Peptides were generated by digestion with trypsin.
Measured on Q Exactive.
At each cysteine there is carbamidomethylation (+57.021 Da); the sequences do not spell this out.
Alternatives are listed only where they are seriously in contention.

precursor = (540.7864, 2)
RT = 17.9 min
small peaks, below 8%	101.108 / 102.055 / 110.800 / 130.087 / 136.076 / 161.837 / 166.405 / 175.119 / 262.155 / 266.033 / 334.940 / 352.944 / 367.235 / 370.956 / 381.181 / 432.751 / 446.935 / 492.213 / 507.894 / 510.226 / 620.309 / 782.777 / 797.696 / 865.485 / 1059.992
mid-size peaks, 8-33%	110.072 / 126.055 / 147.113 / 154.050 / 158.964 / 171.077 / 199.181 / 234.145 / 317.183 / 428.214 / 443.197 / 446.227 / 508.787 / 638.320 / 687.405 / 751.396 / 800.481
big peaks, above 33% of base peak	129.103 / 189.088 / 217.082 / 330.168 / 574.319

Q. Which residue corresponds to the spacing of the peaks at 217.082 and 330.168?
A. Gap 113.086: leucine or isoleucine (L/I), residue mass 113.084.

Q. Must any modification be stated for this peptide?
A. Yes, it bears oxidation on M7.

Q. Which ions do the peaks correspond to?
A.
y(1) +K: 147.113
y(2) +S: 234.145
y(3) +M[+15.9949]: 381.181
y(4) +E: 510.226
y(5) +K: 638.320
y(6) +I: 751.396
y(7)++ +L: 432.751
b(2) +SE: 217.082
b(3) +L: 330.168
y(1)-H2O: 129.103
y(1)-NH3: 130.087
y(3)-CH4SO: 317.183
y(4)-CH4SO: 446.227
y(4)-H2O: 492.213
y(5)-CH4SO: 574.319
y(5)-H2O: 620.309
y(6)-CH4SO: 687.405
a(2): 189.088
precursor-CH4SO++: 508.787
immonium K: 101.108
immonium E: 102.055

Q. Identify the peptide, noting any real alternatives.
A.
1. SELIKEM[+15.9949]SK (confident)

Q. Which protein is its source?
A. Phospho-sugar mutase (pgcA, A0A0B7H150, Treponema phagedenis), residues 226 to 234.

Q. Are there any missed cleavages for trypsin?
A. Yes: after K5 (1 in all).